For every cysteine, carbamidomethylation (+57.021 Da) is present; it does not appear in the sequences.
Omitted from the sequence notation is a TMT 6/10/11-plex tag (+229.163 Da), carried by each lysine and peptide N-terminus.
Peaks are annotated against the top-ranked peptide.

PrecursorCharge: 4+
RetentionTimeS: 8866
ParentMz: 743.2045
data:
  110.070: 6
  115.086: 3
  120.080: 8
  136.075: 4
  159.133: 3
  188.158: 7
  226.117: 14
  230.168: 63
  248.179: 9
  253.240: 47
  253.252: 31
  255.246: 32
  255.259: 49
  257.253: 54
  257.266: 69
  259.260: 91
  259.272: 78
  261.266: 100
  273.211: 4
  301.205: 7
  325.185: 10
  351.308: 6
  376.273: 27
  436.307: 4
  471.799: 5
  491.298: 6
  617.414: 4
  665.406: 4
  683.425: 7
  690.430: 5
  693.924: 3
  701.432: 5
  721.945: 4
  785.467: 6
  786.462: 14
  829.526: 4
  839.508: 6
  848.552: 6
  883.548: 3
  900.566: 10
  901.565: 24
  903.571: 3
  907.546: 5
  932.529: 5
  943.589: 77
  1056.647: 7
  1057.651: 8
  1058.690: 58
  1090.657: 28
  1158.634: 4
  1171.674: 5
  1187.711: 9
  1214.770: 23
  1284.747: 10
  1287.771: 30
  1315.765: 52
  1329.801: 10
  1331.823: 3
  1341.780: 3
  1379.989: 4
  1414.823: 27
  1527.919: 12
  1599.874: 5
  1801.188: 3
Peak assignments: 120.080 (immonium F); 230.168 (intact tag); 273.211 (a(1)+); 301.205 (b(1)+); 325.185 (int PQV); 376.273 (y(1)+); 491.298 (y(2)+); 665.406 (y(8)++); 683.425 (int PLKD); 721.945 (y(9)++); 848.552 (y(3)+); 943.589 (b(5)+); 1058.690 (y(5)+); 1090.657 (b(6)+); 1187.711 (b(7)+); 1214.770 (y(7)+); 1287.771 (a(8)+); 1315.765 (b(8)+); 1329.801 (y(8)+); 1414.823 (b(9)+); 1527.919 (b(10)+)
Best hit: AGLKDFPQVLLN[+0.9840]GVPLKDK, probability 0.99
Calculated mass: 2968.8137 Da
Intensity explained: 38%
Cleavages seen: 13 of 18
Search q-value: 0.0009
Source protein: UDP-glucose:glycoprotein glucosyltransferase (MGAL_10B055210, A0A8B6CDP2)
Residues: 609-627
Protein's organism: Mytilus galloprovincialis
Measured neutral mass: 2968.789 Da

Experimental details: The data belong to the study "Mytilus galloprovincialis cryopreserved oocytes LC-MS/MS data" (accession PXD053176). The sample analysed here came from Mytilus galloprovincialis. Sample details: material: oocytes; multiplexed conditions: seawater control, DMSO 1.5 M, ethylene glycol 1.5 M, each cryoprotectant with flash freezing or monitored slow freezing; fraction: 7. The proteins underwent trypsin digestion. Mass spectrometer used: LTQ Orbitrap Elite.